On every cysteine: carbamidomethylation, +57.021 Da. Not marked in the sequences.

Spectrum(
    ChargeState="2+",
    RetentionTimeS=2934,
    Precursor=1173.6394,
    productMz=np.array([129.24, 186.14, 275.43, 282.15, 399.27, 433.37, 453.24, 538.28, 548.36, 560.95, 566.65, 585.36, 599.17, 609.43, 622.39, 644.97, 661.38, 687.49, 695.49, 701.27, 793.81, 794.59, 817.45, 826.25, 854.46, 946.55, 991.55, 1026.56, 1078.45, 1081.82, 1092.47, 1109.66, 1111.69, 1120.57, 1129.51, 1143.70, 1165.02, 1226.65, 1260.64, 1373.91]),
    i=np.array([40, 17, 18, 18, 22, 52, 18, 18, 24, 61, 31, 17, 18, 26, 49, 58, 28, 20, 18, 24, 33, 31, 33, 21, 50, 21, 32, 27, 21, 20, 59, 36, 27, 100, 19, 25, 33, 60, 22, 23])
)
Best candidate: RLEAELAAHEPAIQGVLDTGKK
Probability correct: 0.99
Theoretical neutral mass: 2345.2703 Da
Mass error: -2.6 ppm
Matched intensity: 53%
Bond coverage: 11 of 21
Residues whose order the peaks leave open: R1-E3, A4-E5, L6-A8, I13-Q14, G15-V16, T19-K22
Fragment matches:
1120.57  b10
1226.65  y12
644.97  b12^2
433.37  y4
854.46  b8
129.24  a1 or y1-H2O
1165.02  p-H2O^2
817.45  y8
991.55  b9
661.38  y6
1111.69  y11-H2O
609.43  b11^2
548.36  y5
1260.64  a12
399.27  b3
1129.51  y11
453.24  b4-NH3
599.17  b5
695.49  b6-NH3

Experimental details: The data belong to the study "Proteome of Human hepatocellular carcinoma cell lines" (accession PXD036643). The sample under study is from Homo sapiens. The sample: run type: fraction series; strain: HCCLM3; material: cultured cells; health: hepatocellular carcinoma; medium: DMEM with 10% fetal bovine serum; extract: whole-cell lysate tryptic peptides, high-pH reversed-phase fractionated; fraction: 4. Digestion enzyme: trypsin. Recorded with HCD fragmentation (instrument: Q Exactive HF). Expect fragment mass errors of up to 0.5 m/z.